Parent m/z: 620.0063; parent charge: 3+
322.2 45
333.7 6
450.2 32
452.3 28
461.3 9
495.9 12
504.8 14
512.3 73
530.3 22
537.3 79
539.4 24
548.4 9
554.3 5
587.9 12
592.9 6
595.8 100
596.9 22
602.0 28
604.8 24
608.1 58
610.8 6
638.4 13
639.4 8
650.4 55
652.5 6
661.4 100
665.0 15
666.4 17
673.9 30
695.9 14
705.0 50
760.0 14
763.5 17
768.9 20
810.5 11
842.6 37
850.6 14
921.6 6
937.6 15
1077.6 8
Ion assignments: y2 +FR = 322.2, y3 +Q = 450.2, y4 +S = 537.3, y5 +L = 650.4, y8 +SSL = 937.6, y13^2 = 673.9, b3 +[TMT6plex]-GPQ = 512.3, b5 +PG = 666.4, b5^2 = 333.7, b8 +PSA = 921.6, b8^2 = 461.3, b11^2 +SSL = 604.8, b12^2 +L = 661.4, b13^2 +S = 705.0, b14^2 +Q = 768.9, b15^2 +F = 842.6, y11-H2O^2 = 587.9, y13-H2O^2 = 665.0, b8-H2O^2 = 452.3, b11-H2O^2 = 595.8, b12-H2O^2 = 652.5, b13-H2O^2 = 695.9, b14-H2O^2 = 760.0, a5 = 638.4, b9-H2O^2 or y9-H2O^2 = 495.9, y9^2 or b9^2 = 504.8, b10-H2O^2 or y10-H2O^2 = 539.4, y10^2 or b10^2 = 548.4, y6 or b6 = 763.5, y7 or b7 = 850.6, b10-H2O or y10-H2O = 1077.6
Suggested sequence: [TMT6plex]-GPQPGPSASSLLSQFR
Probability correct: 0.99
Mods: a TMT 6/10/11-plex tag on the N-terminus; Monoisotopic mass: 1856.9948 Da; Precursor error: +1.2 ppm; Share of listed intensity explained: 84%; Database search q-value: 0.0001; Protein: Proline-rich protein 12 (PRR12, Q9ULL5); Organism: Homo sapiens; Neutral mass: 1856.997 Da; Stretches of unproven order: G1-Q3, P4-G5, P6-A8, S9-L11

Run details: Taxonomy: Homo sapiens. The sample: run type: fraction series; strain: Jurkat; material: cells; health: T-cell acute lymphoblastic leukemia cell line; time: 4 hours; tmt channels: vehicle (DMSO) x3, ALV1 1 µM, ALV2 1 µM; fraction: 10. The enzyme used for digestion was trypsin. Mass spectrometer Orbitrap Fusion Lumos, fragmentation CID. Fragment masses are of low resolution, good to about 0.5 m/z.